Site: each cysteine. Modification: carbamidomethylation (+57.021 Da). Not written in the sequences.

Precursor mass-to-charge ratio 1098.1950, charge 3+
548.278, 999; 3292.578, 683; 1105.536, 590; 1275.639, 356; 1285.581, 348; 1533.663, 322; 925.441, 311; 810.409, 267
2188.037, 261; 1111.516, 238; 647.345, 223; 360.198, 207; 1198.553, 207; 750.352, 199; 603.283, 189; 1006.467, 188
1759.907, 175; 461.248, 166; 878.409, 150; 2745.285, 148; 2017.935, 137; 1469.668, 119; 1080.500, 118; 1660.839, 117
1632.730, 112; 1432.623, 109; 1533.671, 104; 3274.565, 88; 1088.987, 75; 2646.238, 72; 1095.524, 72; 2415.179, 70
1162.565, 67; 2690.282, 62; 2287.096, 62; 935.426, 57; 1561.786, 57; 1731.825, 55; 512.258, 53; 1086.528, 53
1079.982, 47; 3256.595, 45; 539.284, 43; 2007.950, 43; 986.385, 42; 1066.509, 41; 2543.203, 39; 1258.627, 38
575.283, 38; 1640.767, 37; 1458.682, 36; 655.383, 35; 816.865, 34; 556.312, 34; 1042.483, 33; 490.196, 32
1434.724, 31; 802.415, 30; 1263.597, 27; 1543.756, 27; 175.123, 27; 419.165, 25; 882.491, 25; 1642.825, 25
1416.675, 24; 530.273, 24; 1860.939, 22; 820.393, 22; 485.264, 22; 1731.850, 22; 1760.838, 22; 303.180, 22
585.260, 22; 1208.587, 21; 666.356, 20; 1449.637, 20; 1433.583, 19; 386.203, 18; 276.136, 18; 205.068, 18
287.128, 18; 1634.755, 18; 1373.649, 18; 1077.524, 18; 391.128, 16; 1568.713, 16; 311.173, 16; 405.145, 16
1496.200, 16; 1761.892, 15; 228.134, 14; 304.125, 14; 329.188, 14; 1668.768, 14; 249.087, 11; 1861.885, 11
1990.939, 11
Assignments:
| m/z | ion |
|---|---|
| 205.07 | b2 |
| 228.13 | int(QV) |
| 276.14 | a3 |
| 303.18 | y2 |
| 360.20 | y3 |
| 386.20 | int(GTQV) |
| 419.17 | b4 |
| 461.25 | y4 |
| 490.20 | b5 |
| 530.27 | y5-H2O |
| 539.28 | b6-CH4SO |
| 548.28 | y5 |
| 575.28 | a6 |
| 585.26 | b6-H2O |
| 603.28 | b6 |
| 647.35 | y6 |
| 750.35 | b7 |
| 810.41 | y7 |
| 816.87 | y14++ |
| 878.41 | b8 |
| 925.44 | y8 |
| 935.43 | b9 |
| 1006.47 | b10 |
| 1105.54 | b11 |
| 1111.52 | y9 |
| 1162.57 | b12 |
| 1198.55 | y10 |
| 1258.63 | b13-NH3 |
| 1263.60 | y24-NH3++ |
| 1275.64 | b13 |
| 1285.58 | y11 |
| 1416.68 | b15-NH3 |
| 1432.62 | y12 |
| 1469.67 | y13-CH4SO |
| 1533.66 | y13 |
| 1543.76 | b16-H2O |
| 1561.79 | b16 |
| 1632.73 | y14 |
| 1642.83 | b17-H2O |
| 1660.84 | b17 |
| 1731.83 | y15 |
| 1759.91 | b18 |
| 1860.94 | b19 |
| 1990.94 | b20-NH3 |
| 2017.94 | y18 |
| 2188.04 | y20 |
| 2287.10 | y21 |
| 2415.18 | y23 |
| 2543.20 | y24 |
| 2646.24 | b25 |
| 2690.28 | y25 |
| 2745.29 | b26 |
| 3292.58 | parent |
Candidates, best first: {"GM[Oxidation]VDALFQGAVGLGTQVVTM[Oxidation]SSWDYVSTGQR": "confident"}
Mods: oxidation on M2 and oxidation on M20; Formula: C142H222N38O48S2; Calculated monoisotopic mass: 3291.5540 Da; Intensity explained: 84%; Backbone bonds with an ion: 25 of 30; Residues the ladder does not order: G1-M2, V3-D4, G14-Q16, Q30-R31

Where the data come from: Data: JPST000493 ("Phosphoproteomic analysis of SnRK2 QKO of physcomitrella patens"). Sample conditions: organism: Physcomitrella patens. For digestion, trypsin was used. Data were collected on TripleTOF 5600.